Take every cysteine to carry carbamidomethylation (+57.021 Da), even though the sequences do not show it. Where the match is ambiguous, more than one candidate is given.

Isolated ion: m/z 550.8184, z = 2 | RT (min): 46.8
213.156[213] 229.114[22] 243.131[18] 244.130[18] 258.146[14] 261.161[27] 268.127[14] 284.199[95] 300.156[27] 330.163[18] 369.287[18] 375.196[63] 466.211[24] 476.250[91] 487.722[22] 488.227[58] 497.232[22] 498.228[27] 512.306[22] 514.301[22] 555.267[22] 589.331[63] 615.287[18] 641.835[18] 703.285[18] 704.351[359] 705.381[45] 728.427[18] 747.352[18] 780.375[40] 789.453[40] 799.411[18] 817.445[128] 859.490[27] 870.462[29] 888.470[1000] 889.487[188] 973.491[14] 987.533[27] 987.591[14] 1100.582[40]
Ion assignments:
y2	261.161
y3	375.196
y4	476.250
y5	589.331
y6	704.351
y7	817.445
y8	888.470
y9	987.533
b2	213.156
b3	284.199
b5	512.306
y2-NH3	244.130
y8-H2O	870.462
AID internal	300.156
DLT internal	330.163
Suggested sequence: LVAIDLTNNK (very high)
Formula: C48H85N13O16

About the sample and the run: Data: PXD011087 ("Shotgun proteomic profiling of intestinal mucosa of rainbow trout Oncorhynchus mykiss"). This one is from Oncorhynchus mykiss. Sample details: material: posterior intestinal mucosa; treatment: mock exposure (sterile tryptic soya broth); time: 3 days post exposure; extract: FASP tryptic digest. The protease here was trypsin. The mass spectrometer used for acquisition was TripleTOF 5600.